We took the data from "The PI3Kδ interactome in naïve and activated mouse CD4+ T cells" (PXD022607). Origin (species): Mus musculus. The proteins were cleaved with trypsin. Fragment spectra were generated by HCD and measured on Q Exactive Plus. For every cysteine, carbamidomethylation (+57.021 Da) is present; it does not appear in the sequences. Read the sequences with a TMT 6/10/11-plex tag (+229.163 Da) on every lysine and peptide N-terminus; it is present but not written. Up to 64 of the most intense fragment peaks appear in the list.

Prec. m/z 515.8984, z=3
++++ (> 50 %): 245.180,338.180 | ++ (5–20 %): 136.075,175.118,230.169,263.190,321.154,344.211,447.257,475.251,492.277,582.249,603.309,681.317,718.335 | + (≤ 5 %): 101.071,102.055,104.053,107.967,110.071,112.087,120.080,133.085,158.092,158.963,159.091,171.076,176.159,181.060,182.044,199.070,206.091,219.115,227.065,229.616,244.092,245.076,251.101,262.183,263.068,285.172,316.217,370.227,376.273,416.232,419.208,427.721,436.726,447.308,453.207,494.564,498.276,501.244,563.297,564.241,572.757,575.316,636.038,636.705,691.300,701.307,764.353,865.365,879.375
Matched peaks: {"175.118": "y1", "338.180": "y2", "453.207": "y3", "582.249": "y4", "681.317": "y5", "344.211": "b1", "475.251": "b2", "603.309": "b3", "718.335": "b4", "865.365": "b5", "158.092": "y1-NH3", "321.154": "y2-NH3", "564.241": "y4-H2O", "764.353": "y6-CH4SO", "879.375": "y7-CH4SO", "701.307": "b4-NH3", "316.217": "a1", "447.257": "a2", "575.316": "a3", "494.564": "precursor-CH4SO^3", "227.065": "internal ED-H2O", "244.092": "internal QD", "245.076": "internal ED", "263.068": "internal DM[+15.9949]", "101.071": "imm(Q)", "102.055": "imm(E)", "104.053": "imm(M)", "112.087": "imm(R-NH3)", "136.075": "imm(Y)", "230.169": "cleaved tag"}
Peptide: NMQDM[+15.9949]VEDYR
Confidence in the match: 0.99
Modified residues: oxidation on M5
Bond coverage: 9 of 9
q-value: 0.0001
Source protein: Keratin, type II cytoskeletal 1 (KRT1, P04264)
Position in protein: 258-267